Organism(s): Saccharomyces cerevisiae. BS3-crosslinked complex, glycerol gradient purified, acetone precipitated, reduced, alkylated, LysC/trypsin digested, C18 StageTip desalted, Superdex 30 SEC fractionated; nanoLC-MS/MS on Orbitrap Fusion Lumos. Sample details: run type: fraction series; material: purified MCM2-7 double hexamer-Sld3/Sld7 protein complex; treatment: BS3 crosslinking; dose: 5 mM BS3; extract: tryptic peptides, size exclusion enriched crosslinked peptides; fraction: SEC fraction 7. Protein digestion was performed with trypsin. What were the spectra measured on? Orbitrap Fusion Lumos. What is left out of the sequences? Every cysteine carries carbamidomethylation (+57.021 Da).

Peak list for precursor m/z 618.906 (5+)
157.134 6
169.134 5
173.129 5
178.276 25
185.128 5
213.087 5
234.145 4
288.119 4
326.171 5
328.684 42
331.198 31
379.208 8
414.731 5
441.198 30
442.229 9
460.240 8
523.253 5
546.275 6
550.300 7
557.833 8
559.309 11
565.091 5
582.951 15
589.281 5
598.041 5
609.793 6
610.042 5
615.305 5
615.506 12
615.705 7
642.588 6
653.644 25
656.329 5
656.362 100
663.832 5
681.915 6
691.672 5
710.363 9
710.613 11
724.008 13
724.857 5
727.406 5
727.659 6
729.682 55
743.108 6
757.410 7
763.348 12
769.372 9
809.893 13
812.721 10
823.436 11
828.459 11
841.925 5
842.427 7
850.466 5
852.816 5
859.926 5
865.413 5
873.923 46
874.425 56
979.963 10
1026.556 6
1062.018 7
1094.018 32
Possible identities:
#1 LAEHVTYVHM[Oxidation]HNK[Acetyl]QPDLDFTPVEPSK, more likely than not
Neutral mass: 3089.494 Da
Peak identities:
157.134	a(2)
185.128	b(2)
213.087	internal PD
234.145	y(2)
326.171	internal PDL
328.684	y(6)++
331.198	y(3)
379.208	y(7)++
441.198	internal PDLD
442.229	y(4)-H2O
460.240	y(4)
550.300	b(5)
559.309	y(5)
582.951	b(14)+++
615.305	b(15)+++
615.506	precursor-NH3^5
615.705	precursor-NH3^5 isotope
653.644	b(16)+++
656.362	y(6)
663.832	y(12)-H2O++
729.682	b(18)+++
757.410	y(7)
809.893	b(13)++
865.413	b(14)-NH3++
873.923	b(14)++
874.425	b(14)++ isotope
979.963	b(16)++
1094.018	b(18)++